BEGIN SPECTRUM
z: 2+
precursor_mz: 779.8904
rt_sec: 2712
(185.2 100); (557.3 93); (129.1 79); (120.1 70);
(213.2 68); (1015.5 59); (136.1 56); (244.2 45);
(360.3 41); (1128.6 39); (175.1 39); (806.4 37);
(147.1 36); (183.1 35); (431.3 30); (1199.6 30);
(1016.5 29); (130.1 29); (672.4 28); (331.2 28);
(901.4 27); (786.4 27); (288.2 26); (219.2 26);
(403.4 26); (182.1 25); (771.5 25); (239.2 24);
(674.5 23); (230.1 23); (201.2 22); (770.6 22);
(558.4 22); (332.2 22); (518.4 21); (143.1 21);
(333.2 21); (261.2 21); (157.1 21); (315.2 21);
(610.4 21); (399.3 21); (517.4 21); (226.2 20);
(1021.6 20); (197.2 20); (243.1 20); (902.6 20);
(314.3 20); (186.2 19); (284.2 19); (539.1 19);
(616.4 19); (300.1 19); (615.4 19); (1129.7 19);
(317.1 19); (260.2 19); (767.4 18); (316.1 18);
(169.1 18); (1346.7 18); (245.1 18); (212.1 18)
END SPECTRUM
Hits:
1) VIFALNDNDPESPK	0.99
Precursor error: -0.8 ppm | Explained intensity: 51% | Bonds covered: 11 of 13 | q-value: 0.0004 | Residues the ladder does not order: V1-I2, P10-E11
Peak identities:
- immonium F, 120.1
- y1-H2O, 129.1
- y1, 147.1
- a2, 185.2
- b2, 213.2
- y2-H2O, 226.2
- y2, 244.2
- y3-NH3, 314.3
- y3, 331.2
- b3, 360.3
- a4, 403.4
- b4, 431.3
- y5, 557.3
- y5 isotope, 558.4
- y6, 672.4
- y7, 786.4
- y8, 901.4
- y8 isotope, 902.6
- y9, 1015.5
- y9 isotope, 1016.5
- y10, 1128.6
- y10 isotope, 1129.7
- y11, 1199.6
- y12, 1346.7

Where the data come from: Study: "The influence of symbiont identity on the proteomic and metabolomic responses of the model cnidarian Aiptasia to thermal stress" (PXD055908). Sample species: Exaiptasia diaphana. Experimental condition: material: host tissue fraction (symbionts removed). Protein digestion was performed with trypsin. The fragmentation method was HCD, and the measurements were made on Orbitrap Fusion Lumos. Fragment tolerance: 0.5 m/z.